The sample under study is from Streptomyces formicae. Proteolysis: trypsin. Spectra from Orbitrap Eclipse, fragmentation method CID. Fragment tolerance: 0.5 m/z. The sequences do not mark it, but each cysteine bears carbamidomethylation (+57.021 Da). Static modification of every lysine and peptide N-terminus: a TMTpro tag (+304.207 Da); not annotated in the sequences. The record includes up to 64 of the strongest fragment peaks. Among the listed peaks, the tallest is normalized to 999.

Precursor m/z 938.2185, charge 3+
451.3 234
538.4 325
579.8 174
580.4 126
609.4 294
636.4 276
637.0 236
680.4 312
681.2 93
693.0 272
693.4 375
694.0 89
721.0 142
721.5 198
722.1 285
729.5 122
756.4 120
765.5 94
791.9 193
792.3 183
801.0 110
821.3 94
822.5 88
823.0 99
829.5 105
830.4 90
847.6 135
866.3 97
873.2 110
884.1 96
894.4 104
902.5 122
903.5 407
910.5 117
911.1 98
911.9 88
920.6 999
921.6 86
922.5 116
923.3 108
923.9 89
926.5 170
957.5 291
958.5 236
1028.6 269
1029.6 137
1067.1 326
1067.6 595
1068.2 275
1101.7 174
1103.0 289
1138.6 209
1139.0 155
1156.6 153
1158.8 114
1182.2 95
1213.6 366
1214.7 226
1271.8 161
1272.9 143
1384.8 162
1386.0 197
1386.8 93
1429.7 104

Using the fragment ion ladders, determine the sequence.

Precursor: m/z 938.2185; charge: 3+; neutral mass: 2811.634 Da.

In the y series, reading runs from the C-terminus and begins at water plus a proton (19.018):
y1 451.3: +432.3 = K(+304.21)
y2 538.4: +87.1 = S
y3 609.4: +71.0 = A
y4 680.4: +71.0 = A
y6 957.5: +277.1 = a gap that may be N + Y (this step gives no order)
y7 1028.6: +71.1 = A
y8 1156.6: +128.0 = Q
y9 1213.6: +57.0 = G
Subtract the last y ion from the whole peptide (MH+): 1599.0 = a gap (residues unknown)

b fragments, read from the N-terminus, starting with one proton (1.007):
b? 729.5: +728.5 = a gap (residues unknown)
b? 903.5: +174.0 = a gap consistent with S + S
b? 1101.7: +198.2 = a gap that may be P + T, or V + V (this step gives no order)
b? 1158.8: +57.1 = G
b? 1271.8: +113.0 = L/I
b? 1384.8: +113.0 = L/I

Across the two ladders, b 1384.8 to the complement of y 1213.6: 215.2 = a gap that may be N + T, or Q + S (this step gives no order)

Partial sequence: (728.5 Da)(174.0 Da)(198.2 Da)GLL(215.2 Da)GQA(277.1 Da)AASK. Read L as L or I.

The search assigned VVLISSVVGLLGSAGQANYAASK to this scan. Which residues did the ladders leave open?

728.5 = (+304.21)-VVLI (calculated 728.512)
174.0 = SS (calculated 174.064)
198.2 = VV (calculated 198.137)
215.2 = GSA (calculated 215.091)
277.1 = NY (calculated 277.106)
Whole peptide: calculated 2811.636 Da, measured 2811.634.

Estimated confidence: confident
Fragment matches: 451.3 [y(1)], 538.4 [y(2)], 609.4 [y(3)], 680.4 [y(4)], 681.2 [y(4) isotope], 693.4 [b(11)^2+], 721.5 [b(12)^2+], 729.5 [b(4)], 765.5 [b(13)^2+], 829.5 [b(15)^2+], 884.1 [b(16)-H2O^2+], 903.5 [b(6)], 957.5 [y(6)], 1028.6 [y(7)], 1029.6 [y(7) isotope], 1067.1 [b(19)^2+], 1101.7 [b(8)], 1138.6 [y(8)-H2O or b(21)^2+], 1156.6 [y(8)], 1158.8 [b(9)], 1213.6 [y(9)], 1214.7 [y(9) isotope], 1271.8 [b(10)], 1272.9 [b(10) isotope], 1384.8 [b(11)]